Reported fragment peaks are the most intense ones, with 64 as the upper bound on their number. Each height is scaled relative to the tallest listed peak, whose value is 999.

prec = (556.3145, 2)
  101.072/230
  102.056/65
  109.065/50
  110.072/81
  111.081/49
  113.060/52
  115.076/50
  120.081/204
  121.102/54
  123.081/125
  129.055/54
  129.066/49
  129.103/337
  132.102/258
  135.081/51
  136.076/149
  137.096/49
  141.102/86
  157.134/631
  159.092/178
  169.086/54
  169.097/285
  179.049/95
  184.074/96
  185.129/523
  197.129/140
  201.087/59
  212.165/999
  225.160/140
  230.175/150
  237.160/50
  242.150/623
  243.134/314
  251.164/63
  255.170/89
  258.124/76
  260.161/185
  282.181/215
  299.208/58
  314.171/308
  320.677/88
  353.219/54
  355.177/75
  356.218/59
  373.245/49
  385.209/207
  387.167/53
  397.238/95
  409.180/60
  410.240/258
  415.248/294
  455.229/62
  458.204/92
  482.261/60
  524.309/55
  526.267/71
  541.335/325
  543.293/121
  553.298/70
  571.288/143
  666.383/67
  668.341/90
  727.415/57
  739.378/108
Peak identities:
imm. Q: 101.072
imm. E: 102.056
y1: 132.102
a2: 157.134
imm. W: 159.092
b2: 185.129
y2-H2O: 242.150
y2-NH3: 243.134
y2: 260.161
int(PAL): 282.181
b3: 314.171
int(AWP): 355.177
y3-NH3: 356.218
y3: 373.245
b4: 385.209
int(EAW): 387.167
int(PALQ): 410.240
y5-NH3: 524.309
y5: 541.335
a5: 543.293
b5: 571.288
b6: 668.341
y6: 727.415
b7: 739.378
Top hit: ALEAWPALQI
Est. probability: 99%
Theoretical neutral mass: 1110.6073 Da
Share of listed intensity explained: 52%
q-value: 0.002
From protein: Pre-rRNA-processing protein TSR2 homolog (Tsr2, Q8C8T8)
Taxon: Mus musculus
Precursor neutral mass: 1110.614 Da
Order not fixed by the main ion series: A1-L2

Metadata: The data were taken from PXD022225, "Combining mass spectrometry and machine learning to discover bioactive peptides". Derived from Mus musculus. Recorded for this sample: material: brain; strain: C57BL/KS; genotype: Lepr db/+; health: lean control; time: age 15 weeks. Prep note: protease digestion skipped. The spectra were recorded with HCD fragmentation.